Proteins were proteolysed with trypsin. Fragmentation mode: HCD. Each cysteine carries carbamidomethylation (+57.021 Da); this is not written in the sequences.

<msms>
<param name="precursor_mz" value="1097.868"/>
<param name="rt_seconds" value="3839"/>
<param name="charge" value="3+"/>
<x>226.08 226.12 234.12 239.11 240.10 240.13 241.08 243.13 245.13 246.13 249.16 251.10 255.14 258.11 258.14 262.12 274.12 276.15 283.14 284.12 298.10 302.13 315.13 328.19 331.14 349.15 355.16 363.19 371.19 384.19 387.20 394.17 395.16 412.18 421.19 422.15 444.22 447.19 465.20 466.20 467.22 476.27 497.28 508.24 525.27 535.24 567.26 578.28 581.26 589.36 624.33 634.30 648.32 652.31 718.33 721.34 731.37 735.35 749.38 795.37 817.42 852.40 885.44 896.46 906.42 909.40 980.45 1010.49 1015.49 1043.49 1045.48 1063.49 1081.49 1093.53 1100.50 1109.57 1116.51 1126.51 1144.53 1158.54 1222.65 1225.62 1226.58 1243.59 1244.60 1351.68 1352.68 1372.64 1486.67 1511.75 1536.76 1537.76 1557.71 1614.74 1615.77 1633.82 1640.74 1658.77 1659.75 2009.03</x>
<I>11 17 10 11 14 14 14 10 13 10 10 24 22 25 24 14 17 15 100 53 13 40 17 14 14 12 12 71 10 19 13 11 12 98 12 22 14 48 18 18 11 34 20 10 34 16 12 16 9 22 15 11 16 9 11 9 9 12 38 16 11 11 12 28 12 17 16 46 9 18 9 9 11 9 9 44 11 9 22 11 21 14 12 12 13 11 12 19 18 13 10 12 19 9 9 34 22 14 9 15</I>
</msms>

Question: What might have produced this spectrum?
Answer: DVSYIAQEHTVENATPGQEIVNFCLLSEK (prob. 0.99)

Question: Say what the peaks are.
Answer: 234.12: int NF-CO | 239.11: int HT | 240.10: int QE-H2O | 243.13: int EI | 246.13: int CL-CO | 251.10: int SY | 258.11: int QE | 258.14: y2-H2O | 262.12: int NF | 274.12: int CL | 276.15: y2 | 283.14: int PGQ | 284.12: b3-H2O | 302.13: b3 | 315.13: int ENA | 363.19: y3 | 371.19: int QEI | 384.19: int NATP | 387.20: int CLL | 412.18: int PGQE | 421.19: int FCL | 422.15: int NFC | 447.19: b4-H2O | 465.20: b4 | 467.22: int EHTV | 476.27: y4 | 525.27: int PGQEI | 535.24: int NFCL | 578.28: b5 | 589.36: y5 | 624.33: int PGQEIV | 731.37: y6-H2O | 749.38: y6 | 817.42: y14(2+) | 896.46: y7 | 906.42: b8 | 1010.49: y8 | 1015.49: a9 | 1043.49: b9 | 1109.57: y9 | 1126.51: b10-H2O | 1144.53: b10 | 1222.65: y10 | 1226.58: b11-NH3 | 1243.59: b11 | 1244.60: b11 iso1 | 1351.68: y11 | 1352.68: y11 iso1 | 1372.64: b12 | 1486.67: b13 | 1536.76: y13 | 1537.76: y13 iso1 | 1557.71: b14 | 1633.82: y14 | 1640.74: b15-H2O | 1658.77: b15

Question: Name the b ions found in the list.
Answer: b3, b4, b5, b8, b9, b10, b11, b12, b13, b14 and b15.

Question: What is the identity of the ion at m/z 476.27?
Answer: m/z 476.27 represents y4, namely the last 4 residues (LSEK), charge 1+.

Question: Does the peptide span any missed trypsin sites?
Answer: No missed sites.

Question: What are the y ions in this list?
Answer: y2, y3, y4, y5, y6, y7, y8, y9, y10, y11, y13 and y14.